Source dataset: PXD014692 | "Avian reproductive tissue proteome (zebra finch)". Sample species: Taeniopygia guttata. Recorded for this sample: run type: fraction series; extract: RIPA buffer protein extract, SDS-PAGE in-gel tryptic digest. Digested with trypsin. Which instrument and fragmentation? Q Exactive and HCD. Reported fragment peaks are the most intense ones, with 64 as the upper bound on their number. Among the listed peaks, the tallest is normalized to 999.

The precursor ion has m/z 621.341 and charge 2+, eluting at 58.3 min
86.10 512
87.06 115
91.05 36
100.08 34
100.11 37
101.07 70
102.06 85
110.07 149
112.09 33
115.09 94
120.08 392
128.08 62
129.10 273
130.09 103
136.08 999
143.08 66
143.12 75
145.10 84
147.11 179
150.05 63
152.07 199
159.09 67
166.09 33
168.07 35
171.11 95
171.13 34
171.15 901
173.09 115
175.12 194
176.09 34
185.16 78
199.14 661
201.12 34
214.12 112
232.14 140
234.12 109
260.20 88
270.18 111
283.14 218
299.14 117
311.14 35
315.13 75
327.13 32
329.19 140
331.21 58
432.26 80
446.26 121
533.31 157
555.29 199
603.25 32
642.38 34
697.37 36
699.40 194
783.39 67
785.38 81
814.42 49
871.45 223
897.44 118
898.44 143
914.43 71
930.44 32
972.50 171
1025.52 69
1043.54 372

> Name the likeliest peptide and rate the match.
VVATGDGPVGELK
Conf.: 0.99

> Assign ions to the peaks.
86.10 immonium L/I; 102.06 immonium E; 129.10 y1-H2O; 130.09 y1-NH3; 143.12 internal VA-CO; 145.10 internal AT-CO; 147.11 y1; 171.11 internal VA; 171.15 a2; 173.09 internal AT; 199.14 b2; 260.20 y2; 270.18 b3; 327.13 internal GDGP; 446.26 y4; 642.38 y6; 699.40 y7; 814.42 y8; 871.45 y9; 972.50 y10; 1025.52 y11-H2O; 1043.54 y11

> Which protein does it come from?
Beta-glucuronidase (GUSB, H0Z4F3), residues 275 to 287.

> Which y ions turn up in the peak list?
y1, y2, y4, y6, y7, y8, y9, y10 and y11.